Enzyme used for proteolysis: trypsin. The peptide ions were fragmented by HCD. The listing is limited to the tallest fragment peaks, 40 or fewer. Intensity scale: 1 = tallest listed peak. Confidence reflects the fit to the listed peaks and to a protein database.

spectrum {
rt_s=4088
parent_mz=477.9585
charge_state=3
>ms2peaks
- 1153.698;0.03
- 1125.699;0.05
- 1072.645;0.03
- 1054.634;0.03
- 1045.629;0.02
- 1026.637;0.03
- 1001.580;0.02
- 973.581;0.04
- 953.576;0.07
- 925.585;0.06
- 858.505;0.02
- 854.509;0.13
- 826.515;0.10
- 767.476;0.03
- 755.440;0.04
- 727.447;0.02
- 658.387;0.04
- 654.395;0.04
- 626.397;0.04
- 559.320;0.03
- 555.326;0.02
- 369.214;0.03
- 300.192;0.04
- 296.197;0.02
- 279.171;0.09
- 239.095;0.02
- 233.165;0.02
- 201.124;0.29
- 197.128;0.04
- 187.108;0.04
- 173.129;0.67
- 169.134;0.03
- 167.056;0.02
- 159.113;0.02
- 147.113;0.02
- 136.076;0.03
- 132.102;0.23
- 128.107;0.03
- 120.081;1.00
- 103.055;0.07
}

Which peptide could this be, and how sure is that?
* SIVSLTTRPVVFL (high)

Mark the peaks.
imm F 120.081, y1 132.102, internal-VS-CO 159.113, internal-PV-CO 169.134, a2 173.129, internal-VS 187.108, internal-PV 197.128, b2 201.124, y2 279.171, internal-PVV 296.197, b3 300.192, b4-H2O 369.214, b8 858.505, a10 1026.637, b10 1054.634, a11 1125.699, b11 1153.698

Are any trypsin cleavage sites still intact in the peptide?
None present.

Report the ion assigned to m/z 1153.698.
m/z 1153.698 is identified as b11, representing the first 11 residues (SIVSLTTRPVV), charge 1+.

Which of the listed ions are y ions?
y1 and y2.